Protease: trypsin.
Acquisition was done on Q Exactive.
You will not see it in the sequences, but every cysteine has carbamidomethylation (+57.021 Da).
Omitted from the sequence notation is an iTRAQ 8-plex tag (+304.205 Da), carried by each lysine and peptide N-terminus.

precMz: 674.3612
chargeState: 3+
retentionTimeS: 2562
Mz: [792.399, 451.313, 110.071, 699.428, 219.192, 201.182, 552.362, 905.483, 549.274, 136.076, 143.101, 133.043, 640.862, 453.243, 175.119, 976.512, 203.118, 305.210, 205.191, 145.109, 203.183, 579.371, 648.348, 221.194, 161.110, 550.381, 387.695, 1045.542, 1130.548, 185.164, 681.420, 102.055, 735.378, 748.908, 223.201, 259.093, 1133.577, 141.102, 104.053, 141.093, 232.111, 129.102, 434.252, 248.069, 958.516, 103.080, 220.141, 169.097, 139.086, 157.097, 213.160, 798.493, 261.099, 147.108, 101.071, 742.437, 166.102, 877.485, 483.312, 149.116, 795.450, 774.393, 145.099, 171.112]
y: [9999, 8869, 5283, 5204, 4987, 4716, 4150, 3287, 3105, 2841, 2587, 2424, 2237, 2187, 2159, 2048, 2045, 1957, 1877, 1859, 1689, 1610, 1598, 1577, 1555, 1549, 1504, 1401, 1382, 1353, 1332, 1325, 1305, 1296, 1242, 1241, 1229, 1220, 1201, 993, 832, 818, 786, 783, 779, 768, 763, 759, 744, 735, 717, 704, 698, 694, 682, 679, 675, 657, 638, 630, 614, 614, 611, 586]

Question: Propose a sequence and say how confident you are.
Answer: EDVSGIASCVFTK [very high]

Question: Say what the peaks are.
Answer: 792.399 = b5, 451.313 = y1, 699.428 = y3, 552.362 = y2, 905.483 = b6, 549.274 = b2, 133.043 = immonium C(cam), 976.512 = b7, 305.210 = intact tag, 648.348 = b3, 1045.542 = b8-H2O, 681.420 = y3-H2O, 102.055 = immonium E, 735.378 = b4, 434.252 = b1, 958.516 = y5, 798.493 = y4, 877.485 = a6, 774.393 = b5-H2O

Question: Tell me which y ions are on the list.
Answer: y1, y2, y3, y4 and y5.